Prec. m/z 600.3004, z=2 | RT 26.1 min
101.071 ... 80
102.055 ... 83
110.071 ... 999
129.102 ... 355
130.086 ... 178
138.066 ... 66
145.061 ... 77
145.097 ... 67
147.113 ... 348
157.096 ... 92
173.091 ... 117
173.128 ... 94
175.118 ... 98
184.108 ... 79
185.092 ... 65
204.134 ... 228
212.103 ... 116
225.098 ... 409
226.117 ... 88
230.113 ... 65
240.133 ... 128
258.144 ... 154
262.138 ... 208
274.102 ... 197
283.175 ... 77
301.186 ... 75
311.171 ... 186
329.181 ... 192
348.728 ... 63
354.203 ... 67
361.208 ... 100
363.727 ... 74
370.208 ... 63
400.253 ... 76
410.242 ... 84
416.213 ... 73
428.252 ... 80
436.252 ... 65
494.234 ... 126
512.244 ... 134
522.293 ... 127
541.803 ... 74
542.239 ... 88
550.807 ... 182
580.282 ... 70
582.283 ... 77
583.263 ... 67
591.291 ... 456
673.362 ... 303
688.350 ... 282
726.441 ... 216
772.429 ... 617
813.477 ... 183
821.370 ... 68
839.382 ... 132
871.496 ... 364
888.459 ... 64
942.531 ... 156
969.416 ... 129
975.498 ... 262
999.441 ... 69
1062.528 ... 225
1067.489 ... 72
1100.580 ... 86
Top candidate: HSSSLPTEVDK
Assignment confidence: confident, 99%
Modifications: none
Calculated mass: 1198.5830 Da
Error: +2.7 ppm
Matched intensity: 43%
Backbone bonds with an ion: 8 of 10
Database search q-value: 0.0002
Precursor neutral mass: 1198.586 Da
Residues the ladder does not order: S4-L5, T7-E8
Peak identities: 102.055: imm. E, 110.071: imm. H, 129.102: y1-H2O, 130.086: y1-NH3, 147.113: y1, 225.098: b2, 262.138: y2, 361.208: y3, 494.234: b5-H2O, 512.244: b5, 591.291: y5, 688.350: y6, 821.370: b8-H2O, 839.382: b8, 888.459: y8, 975.498: y9, 1062.528: y10
Likely also present: VGTAVVTRPDGK (2+), giving 157.096: b2, 204.134: y2, 258.144: b3, 329.181: b4, 416.213: y4, 428.252: b5, 673.362: y6, 772.429: y7, 871.496: y8, 942.531: y9

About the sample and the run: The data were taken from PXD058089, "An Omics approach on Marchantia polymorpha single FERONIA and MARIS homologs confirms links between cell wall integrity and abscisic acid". Sample origin: Marchantia polymorpha. Sample conditions: run type: fraction series; material: thallus with rhizoids; pooled conditions: Tak-1, Tak-2, Mpfer-1, Mpmri-1; extract: strong cation exchange fractionation; fraction: SCX fraction 6. The peptides come from proteins digested with trypsin. MS/MS on Q Exactive Plus, fragmentation by HCD.